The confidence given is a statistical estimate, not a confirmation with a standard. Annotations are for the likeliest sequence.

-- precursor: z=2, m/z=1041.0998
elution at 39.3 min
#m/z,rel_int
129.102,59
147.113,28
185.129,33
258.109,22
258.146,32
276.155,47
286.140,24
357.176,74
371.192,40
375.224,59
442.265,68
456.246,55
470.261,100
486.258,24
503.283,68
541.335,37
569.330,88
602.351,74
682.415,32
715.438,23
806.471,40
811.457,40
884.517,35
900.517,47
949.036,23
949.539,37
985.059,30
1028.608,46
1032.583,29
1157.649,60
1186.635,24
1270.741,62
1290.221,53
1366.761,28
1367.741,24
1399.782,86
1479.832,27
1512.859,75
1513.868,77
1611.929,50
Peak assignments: y1-H2O at 129.102, y1 at 147.113, b2 at 185.129, int AEG at 258.109, y2-H2O at 258.146, y2 at 276.155, int EGV at 286.140, int QVE at 357.176, b4 at 371.192, y3 at 375.224, a5 at 442.265, int VQVE at 456.246, b5 at 470.261, y4-NH3 at 486.258, y4 at 503.283, a6 at 541.335, b6 at 569.330, y5 at 602.351, b7 at 682.415, y6 at 715.438, y14++ at 806.471, b8 at 811.457, y16++ at 884.517, y8 at 900.517, y17++ at 949.036, y17++ 13C at 949.539, y9 at 1028.608, prec-NH3++ at 1032.583, y10 at 1157.649, y11 at 1270.741, b13 at 1366.761, y12 at 1399.782, b14 at 1479.832, y13 at 1512.859, y13 13C at 1513.868, y14 at 1611.929
Rank 1: IAEGVVIELEKNAIVQVEK (prob. 0.99)
Modified residues: none | Chemical formula: C93H161N23O30 | Theoretical neutral mass: 2080.1780 Da | Error: +3.4 ppm | Order not shown by the fragments: I1-A2, N12-A13

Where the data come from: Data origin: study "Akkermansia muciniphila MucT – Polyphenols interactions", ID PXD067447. Taxonomy: Akkermansia muciniphila ATCC BAA-835. Sample details: strain: MucT (ATCC BAA-835); material: cells; medium: basal medium; treatment: vehicle control; time: 21 h. The peptides come from proteins digested with trypsin. Instrument = Orbitrap Exploris 480; fragmentation = HCD.